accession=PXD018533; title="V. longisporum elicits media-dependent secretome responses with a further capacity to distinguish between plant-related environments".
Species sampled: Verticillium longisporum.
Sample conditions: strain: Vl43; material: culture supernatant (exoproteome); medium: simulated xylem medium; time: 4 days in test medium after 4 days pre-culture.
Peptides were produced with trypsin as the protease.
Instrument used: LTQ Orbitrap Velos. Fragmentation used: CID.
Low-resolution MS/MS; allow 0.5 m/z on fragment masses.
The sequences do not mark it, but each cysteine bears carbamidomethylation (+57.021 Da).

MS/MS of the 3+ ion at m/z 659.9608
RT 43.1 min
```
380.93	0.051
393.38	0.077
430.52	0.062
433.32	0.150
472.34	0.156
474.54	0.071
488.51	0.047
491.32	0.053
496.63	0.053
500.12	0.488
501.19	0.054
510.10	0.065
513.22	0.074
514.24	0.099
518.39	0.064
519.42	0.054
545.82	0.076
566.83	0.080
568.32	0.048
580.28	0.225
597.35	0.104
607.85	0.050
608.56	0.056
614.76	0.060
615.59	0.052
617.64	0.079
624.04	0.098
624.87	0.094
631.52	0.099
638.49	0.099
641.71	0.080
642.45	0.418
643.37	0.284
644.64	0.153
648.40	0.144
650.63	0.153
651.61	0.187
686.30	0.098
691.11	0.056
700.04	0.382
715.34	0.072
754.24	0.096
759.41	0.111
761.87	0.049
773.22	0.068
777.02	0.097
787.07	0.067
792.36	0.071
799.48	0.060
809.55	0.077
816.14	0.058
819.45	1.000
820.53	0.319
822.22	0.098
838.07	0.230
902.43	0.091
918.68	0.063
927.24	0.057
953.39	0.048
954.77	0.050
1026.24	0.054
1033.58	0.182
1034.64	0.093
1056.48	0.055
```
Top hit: QM(ox)SFDGGAGASM(ox)IIFEER, good
Modified residues: oxidation on M2 and oxidation on M12
Elemental formula: C83H128N22O30S2
Calculated mass: 1976.8608 Da
Order taken from the database: Q1-F4, D5-S11, M12-I14
Labelled peaks:
```
380.93	0.051 unassigned
393.38	0.077 unassigned
430.52	0.062 unassigned
433.32	0.150 y3
472.34	0.156 unassigned
474.54	0.071 unassigned
488.51	0.047 unassigned
491.32	0.053 unassigned
496.63	0.053 unassigned
500.12	0.488 unassigned
501.19	0.054 unassigned
510.10	0.065 b4
513.22	0.074 b11^2+
514.24	0.099 unassigned
518.39	0.064 unassigned
519.42	0.054 unassigned
545.82	0.076 unassigned
566.83	0.080 unassigned
568.32	0.048 unassigned
580.28	0.225 y4
597.35	0.104 unassigned
607.85	0.050 unassigned
608.56	0.056 unassigned
614.76	0.060 unassigned
615.59	0.052 unassigned
617.64	0.079 unassigned
624.04	0.098 unassigned
624.87	0.094 unassigned
631.52	0.099 unassigned
638.49	0.099 unassigned
641.71	0.080 unassigned
642.45	0.418 unassigned
643.37	0.284 unassigned
644.64	0.153 unassigned
648.40	0.144 unassigned
650.63	0.153 unassigned
651.61	0.187 unassigned
686.30	0.098 unassigned
691.11	0.056 unassigned
700.04	0.382 b14^2+
715.34	0.072 unassigned
754.24	0.096 unassigned
759.41	0.111 unassigned
761.87	0.049 unassigned
773.22	0.068 unassigned
777.02	0.097 unassigned
787.07	0.067 unassigned
792.36	0.071 b8-18
799.48	0.060 unassigned
809.55	0.077 unassigned
816.14	0.058 unassigned
819.45	1.000 unassigned
820.53	0.319 unassigned
822.22	0.098 unassigned
838.07	0.230 b16^2+
902.43	0.091 b17^2+
918.68	0.063 unassigned
927.24	0.057 unassigned
953.39	0.048 y7
954.77	0.050 unassigned
1026.24	0.054 unassigned
1033.58	0.182 unassigned
1034.64	0.093 unassigned
1056.48	0.055 unassigned
```